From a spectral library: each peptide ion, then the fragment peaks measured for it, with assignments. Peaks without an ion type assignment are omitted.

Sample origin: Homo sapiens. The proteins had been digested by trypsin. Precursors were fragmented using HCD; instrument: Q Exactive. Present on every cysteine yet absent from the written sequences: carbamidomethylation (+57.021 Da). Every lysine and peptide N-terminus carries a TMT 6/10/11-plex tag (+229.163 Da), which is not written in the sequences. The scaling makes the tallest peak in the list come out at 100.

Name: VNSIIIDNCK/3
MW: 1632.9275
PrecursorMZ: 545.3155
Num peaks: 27
229.118 2 internal-ID
230.077 2 internal-DN
230.170 61 cleaved tag
268.657 2 y2++
301.244 5 a1+
329.238 12 b1+
376.275 53 y1+
415.285 2 a2+
443.282 25 b2+
502.319 22 a3+
512.304 16 b3-H2O+
519.277 2 y2-NH3+
530.313 100 b3+
536.306 25 y2+
615.402 33 a4+
625.389 13 b4-H2O+
633.323 9 y3-NH3+
643.398 91 b4+
650.350 24 y3+
728.485 2 a5+
747.363 3 y4-H2O+
748.349 17 y4-NH3+
756.482 41 b5+
765.376 27 y4+
861.437 7 y5-NH3+
878.459 11 y5+
984.595 2 b7+
Match probability: 99%

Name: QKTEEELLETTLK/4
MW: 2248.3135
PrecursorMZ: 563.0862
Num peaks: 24
175.108 2 internal-TT-CO
185.092 5 internal-TT-H2O
187.144 4 internal-TL-CO
203.103 2 internal-TT
215.139 4 internal-TL
230.170 19 cleaved tag
243.134 3 internal-EL
358.247 3 b2++
376.276 54 y1+
408.771 2 b3++
473.293 11 b4++
489.360 36 y2+
537.813 27 b5++
590.408 14 y3+
602.336 100 b6++
658.877 52 b7++
691.455 11 y4+
715.419 14 b8++
779.940 6 b9++
802.489 4 y5-H2O+
820.499 4 y5+
821.459 2 b10-H2O++
821.960 3 b10-H2O++ M+1
1203.663 4 b6+
Match probability: 99%

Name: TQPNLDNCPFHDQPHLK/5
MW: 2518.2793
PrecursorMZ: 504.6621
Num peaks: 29
120.081 11 imm. F
133.043 13 imm. C(cam)
212.103 18 internal-PN
230.077 10 internal-DN
230.170 66 cleaved tag
235.119 8 internal-PH
253.093 11 internal-HD
303.223 13 a1+
313.713 20 y3++
331.218 58 b1+
362.240 14 y4++
376.276 88 y1+
382.187 8 internal-PFH
417.755 8 y5-NH3++
431.285 19 a2+
441.267 12 b2-H2O+
459.276 100 b2+
483.782 11 y6++
489.360 74 y2+
497.215 12 internal-PFHD
552.311 34 y7++
625.272 8 internal-PFHDQ
625.848 11 y8++
626.419 30 y3+
670.369 15 b4+
674.372 33 y9++
723.473 58 y4+
834.506 12 y5-NH3+
966.558 9 y6+
Match probability: 99%

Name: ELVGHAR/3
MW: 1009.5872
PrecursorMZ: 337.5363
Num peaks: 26
158.092 7 y1-NH3+
167.093 7 internal-GH-CO
175.119 30 y1+
192.111 15 y3++
195.088 25 internal-GH
209.103 4 internal-HA
220.622 5 y4++
229.129 4 y2-NH3+
230.170 28 cleaved tag
246.156 29 y2+
266.124 6 internal-GHA
294.155 2 internal-VGH
331.218 28 a1+
359.213 100 b1+
366.189 5 y3-NH3+
383.215 12 y3+
423.209 6 y4-NH3+
440.236 48 y4+
444.302 23 a2+
454.285 1 b2-H2O+
472.297 60 b2+
539.305 5 y5+
543.370 1 a3+
571.364 6 b3+
628.387 8 b4+
652.390 1 y6+
Match probability: 99%

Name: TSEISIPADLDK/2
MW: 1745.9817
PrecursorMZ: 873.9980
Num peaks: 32
230.170 78 cleaved tag
284.124 7 internal-PAD
303.224 11 a1+
331.218 18 b1+
369.213 2 internal-SIPA
376.276 98 y1+
390.256 5 a2+
418.250 14 b2+
491.302 15 y2+
512.236 7 internal-PADLD
519.298 18 a3+
529.283 2 b3-H2O+
547.292 65 b3+
604.386 41 y3+
632.380 10 a4+
660.376 34 b4+
719.414 21 y4+
729.398 34 b5-H2O+
747.408 98 b5+
790.451 5 y5+
832.498 20 a6+
842.483 24 b6-H2O+
860.491 37 b6+
864.992 6 prec-H2O++
869.495 5 y6-H2O+
887.503 100 y6+
1000.588 10 y7+
1087.619 17 y8+
1143.606 10 b9+
1200.699 6 y9+
1371.721 7 b11+
1416.781 6 y11+
Match probability: 99%